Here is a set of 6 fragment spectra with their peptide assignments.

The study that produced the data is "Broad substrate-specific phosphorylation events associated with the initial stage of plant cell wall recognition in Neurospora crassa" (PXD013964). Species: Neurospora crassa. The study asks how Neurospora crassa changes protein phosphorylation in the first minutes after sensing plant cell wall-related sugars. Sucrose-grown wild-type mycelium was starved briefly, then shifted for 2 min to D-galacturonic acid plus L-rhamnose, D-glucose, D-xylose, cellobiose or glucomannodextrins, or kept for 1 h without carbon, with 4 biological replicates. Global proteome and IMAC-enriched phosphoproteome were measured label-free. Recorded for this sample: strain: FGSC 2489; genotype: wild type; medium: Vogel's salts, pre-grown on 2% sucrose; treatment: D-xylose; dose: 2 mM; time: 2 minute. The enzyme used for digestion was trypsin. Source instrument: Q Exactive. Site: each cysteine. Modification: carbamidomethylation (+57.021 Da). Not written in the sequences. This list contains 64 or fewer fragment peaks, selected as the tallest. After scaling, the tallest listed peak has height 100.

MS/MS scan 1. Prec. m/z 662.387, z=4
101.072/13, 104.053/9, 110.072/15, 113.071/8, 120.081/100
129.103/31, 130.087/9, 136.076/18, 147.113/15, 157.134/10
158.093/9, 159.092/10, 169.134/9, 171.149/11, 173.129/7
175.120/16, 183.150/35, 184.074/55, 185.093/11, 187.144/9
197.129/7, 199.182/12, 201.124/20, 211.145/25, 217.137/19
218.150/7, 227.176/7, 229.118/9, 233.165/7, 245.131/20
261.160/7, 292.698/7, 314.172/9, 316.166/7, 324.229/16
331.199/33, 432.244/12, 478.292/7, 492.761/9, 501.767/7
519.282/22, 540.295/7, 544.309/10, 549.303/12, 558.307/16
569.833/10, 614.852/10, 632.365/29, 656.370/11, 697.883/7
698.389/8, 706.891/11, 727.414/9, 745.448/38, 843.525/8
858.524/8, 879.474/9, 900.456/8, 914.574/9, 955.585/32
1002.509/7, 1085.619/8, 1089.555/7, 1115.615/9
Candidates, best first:
1. RKDVIDSTSLLTTLFPILISTPSK selected as M+1, probability 0.99
Labelled peaks: 120.08 F immonium, 129.10 y1-H2O, 130.09 y1-NH3, 147.11 y1, 173.13 int SL-CO, 183.15 int PI-CO, 185.09 int PS, 199.18 int LL-CO, 201.12 int SL, 211.15 int PI, 227.18 int LL, 229.12 int ID, 233.17 int LF-CO, 245.13 int FP, 261.16 int LF, 314.17 y3-NH3, 324.23 int PIL, 331.20 y3, 432.24 y4, 478.29 y9²⁺, 492.76 b9-H2O²⁺, 501.77 b9²⁺, 519.28 y5, 549.30 b10-H2O²⁺, 558.31 b10²⁺, 614.85 b11²⁺, 632.37 y6, 656.37 b12-H2O²⁺, 706.89 b13-H2O²⁺, 727.41 b6, 745.45 y7, 858.52 y8, 955.59 y9, 1085.62 y10-NH3, 1115.62 b10

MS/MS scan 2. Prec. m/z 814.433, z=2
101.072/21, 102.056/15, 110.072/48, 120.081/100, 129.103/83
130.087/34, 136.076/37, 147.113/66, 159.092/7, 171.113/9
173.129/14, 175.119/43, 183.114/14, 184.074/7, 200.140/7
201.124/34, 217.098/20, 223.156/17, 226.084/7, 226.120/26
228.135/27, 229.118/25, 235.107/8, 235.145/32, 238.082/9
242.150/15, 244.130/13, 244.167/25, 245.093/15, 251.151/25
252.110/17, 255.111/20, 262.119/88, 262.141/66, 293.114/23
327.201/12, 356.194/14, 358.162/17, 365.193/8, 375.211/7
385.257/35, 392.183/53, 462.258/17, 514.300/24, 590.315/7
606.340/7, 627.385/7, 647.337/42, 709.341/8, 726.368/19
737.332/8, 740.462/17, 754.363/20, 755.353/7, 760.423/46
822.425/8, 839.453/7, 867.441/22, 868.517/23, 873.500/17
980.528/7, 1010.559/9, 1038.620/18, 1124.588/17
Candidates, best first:
1. FNLQNHLLGGASIDK selected as M+1, probability 0.99
Labelled peaks: 101.07 Q immonium, 110.07 H immonium, 120.08 F immonium, 129.10 y1-H2O, 130.09 y1-NH3, 147.11 y1, 171.11 int LG, 173.13 int SI-CO, 183.11 int SI-H2O, 200.14 int NL-CO, 201.12 int SI, 223.16 int HL-CO, 228.14 int NL, 229.12 int ID, 242.15 int LQ, 244.13 y2-H2O, 245.09 b2-NH3, 251.15 int HL, 252.11 int NH, 262.12 b2, 262.14 y2, 356.19 int NLQ, 365.19 int NHL, 462.26 y4, 590.32 y6, 647.34 y7, 726.37 a6, 737.33 b6-NH3, 754.36 b6, 760.42 y8, 839.45 a7, 867.44 b7, 873.50 y9, 980.53 b8, 1010.56 y10, 1124.59 y11

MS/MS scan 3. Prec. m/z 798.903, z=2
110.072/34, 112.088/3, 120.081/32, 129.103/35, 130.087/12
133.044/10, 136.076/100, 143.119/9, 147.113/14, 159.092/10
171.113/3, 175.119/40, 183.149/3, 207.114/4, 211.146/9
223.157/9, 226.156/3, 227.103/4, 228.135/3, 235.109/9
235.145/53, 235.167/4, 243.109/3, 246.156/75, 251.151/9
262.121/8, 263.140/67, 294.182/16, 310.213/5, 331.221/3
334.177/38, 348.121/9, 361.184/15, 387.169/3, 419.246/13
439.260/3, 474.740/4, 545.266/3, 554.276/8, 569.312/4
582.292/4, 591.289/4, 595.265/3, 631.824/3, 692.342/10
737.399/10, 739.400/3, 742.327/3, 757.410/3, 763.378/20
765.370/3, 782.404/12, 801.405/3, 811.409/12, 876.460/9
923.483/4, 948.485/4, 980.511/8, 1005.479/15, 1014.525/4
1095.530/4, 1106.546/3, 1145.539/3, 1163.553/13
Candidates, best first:
1. VYAVGTGHNQFQFK selected as M+1, probability 0.99
Labelled peaks: 110.07 H immonium, 120.08 F immonium, 129.10 y1-H2O, 130.09 y1-NH3, 136.08 Y immonium, 143.12 int AV-CO, 147.11 y1, 171.11 int AV, 207.11 int YA-CO, 228.14 int AVG, 235.11 int YA, 235.15 a2, 243.11 int NQ, 263.14 b2, 294.18 y2, 334.18 b3, 474.74 y7²⁺, 545.27 y9-NH3²⁺, 569.31 y4, 582.29 y10²⁺, 631.82 y11²⁺, 811.41 y6, 948.49 y7, 1005.48 y8, 1106.55 y9, 1145.54 y10-H2O, 1163.55 y10

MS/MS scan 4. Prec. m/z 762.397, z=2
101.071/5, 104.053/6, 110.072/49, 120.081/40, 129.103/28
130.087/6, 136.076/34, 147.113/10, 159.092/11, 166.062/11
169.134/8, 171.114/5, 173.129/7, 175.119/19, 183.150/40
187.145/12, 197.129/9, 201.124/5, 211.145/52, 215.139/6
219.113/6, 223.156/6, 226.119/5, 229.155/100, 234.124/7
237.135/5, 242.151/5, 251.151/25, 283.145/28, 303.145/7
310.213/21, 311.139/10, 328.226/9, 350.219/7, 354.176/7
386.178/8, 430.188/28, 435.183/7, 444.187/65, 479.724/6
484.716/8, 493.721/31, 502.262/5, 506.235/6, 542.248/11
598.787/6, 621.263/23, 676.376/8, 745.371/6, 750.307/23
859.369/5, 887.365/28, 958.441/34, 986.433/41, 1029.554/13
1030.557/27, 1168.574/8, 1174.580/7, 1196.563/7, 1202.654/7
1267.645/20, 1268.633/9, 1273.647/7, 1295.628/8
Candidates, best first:
1. FRSDDEHVPIVPL, probability 0.99
Labelled peaks: 110.07 H immonium, 120.08 F immonium, 169.13 int VP-CO, 197.13 int VP, 211.15 y2-H2O, 229.16 y2, 237.14 int HV, 310.21 y3-H2O, 328.23 y3, 435.18 b7-H2O²⁺, 444.19 b7²⁺, 484.72 b8-H2O²⁺, 493.72 b8²⁺, 506.24 b4, 542.25 b9²⁺, 598.79 b10²⁺, 621.26 b5, 750.31 b6, 859.37 a7, 887.37 b7, 958.44 a8, 986.43 b8, 1168.57 a10, 1196.56 b10, 1267.65 a11, 1295.63 b11

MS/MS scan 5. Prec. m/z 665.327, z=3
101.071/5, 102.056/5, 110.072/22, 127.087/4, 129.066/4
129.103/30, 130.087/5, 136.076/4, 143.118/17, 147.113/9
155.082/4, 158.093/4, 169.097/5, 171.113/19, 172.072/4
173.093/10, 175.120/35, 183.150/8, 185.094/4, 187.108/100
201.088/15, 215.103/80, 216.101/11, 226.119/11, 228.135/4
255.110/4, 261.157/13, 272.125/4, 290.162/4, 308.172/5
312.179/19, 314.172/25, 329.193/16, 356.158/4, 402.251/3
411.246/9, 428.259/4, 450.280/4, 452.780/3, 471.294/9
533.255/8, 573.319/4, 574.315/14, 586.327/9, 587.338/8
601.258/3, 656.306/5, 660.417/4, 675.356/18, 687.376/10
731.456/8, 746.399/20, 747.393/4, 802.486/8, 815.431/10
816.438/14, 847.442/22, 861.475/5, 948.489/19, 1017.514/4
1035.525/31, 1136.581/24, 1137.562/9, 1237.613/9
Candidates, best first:
1. DVVAEAGNTTSTTATYVHR selected as M+1, probability 0.98
Labelled peaks: 101.07 int AG-CO, 102.06 E immonium, 110.07 H immonium, 129.07 int AG, 136.08 Y immonium, 143.12 int VA-CO, 155.08 int TA-H2O, 158.09 y1-NH3, 171.11 int VA, 172.07 int GN, 173.09 int TA, 175.12 y1, 187.11 a2, 201.09 int AE, 215.10 b2, 272.13 int AEA, 312.18 y2, 314.17 b3, 411.25 y3, 574.32 y4, 675.36 y5, 746.40 y6, 847.44 y7, 948.49 y8, 1017.51 y9-H2O, 1035.53 y9, 1136.58 y10, 1237.61 y11

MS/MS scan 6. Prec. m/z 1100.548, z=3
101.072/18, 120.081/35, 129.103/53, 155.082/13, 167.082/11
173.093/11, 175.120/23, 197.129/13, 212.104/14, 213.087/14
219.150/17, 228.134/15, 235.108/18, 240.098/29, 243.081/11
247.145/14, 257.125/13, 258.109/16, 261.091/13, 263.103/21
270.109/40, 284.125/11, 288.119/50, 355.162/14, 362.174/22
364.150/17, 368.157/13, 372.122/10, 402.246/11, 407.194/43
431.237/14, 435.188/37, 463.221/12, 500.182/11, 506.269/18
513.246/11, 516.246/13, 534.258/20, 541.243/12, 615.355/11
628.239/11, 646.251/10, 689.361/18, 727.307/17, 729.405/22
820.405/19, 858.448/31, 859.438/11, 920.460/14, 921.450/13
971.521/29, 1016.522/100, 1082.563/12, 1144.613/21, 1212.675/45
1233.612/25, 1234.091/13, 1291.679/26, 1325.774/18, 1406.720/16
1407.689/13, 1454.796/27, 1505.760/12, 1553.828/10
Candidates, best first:
1. ATDFVLANPDAAWKEYVDFKPVMGTELNR selected as M+2, probability 0.90
2. ATDFVLAN[+0.9840]PDAAWKEYVDFKPVMGTELNR selected as M+1, probability 0.05
The 1 Da shift has two readings: isotope or deamidation.
Labelled peaks (first sequence): 120.08 F immonium, 155.08 b2-H2O, 173.09 b2, 175.12 y1, 258.11 int DAA, 270.11 b3-H2O, 284.13 int PDA, 288.12 b3, 355.16 int PDAA, 362.17 int DFV, 364.15 int TDF, 402.25 y3, 407.19 a4, 435.19 b4, 463.22 int TDFV, 516.25 b5-H2O, 534.26 b5, 541.24 int PDAAW, 689.36 y6, 820.41 y7, 1016.52 y9, 1144.61 y10, 1233.61 y21²⁺, 1291.68 y11, 1406.72 y12, 1505.76 y13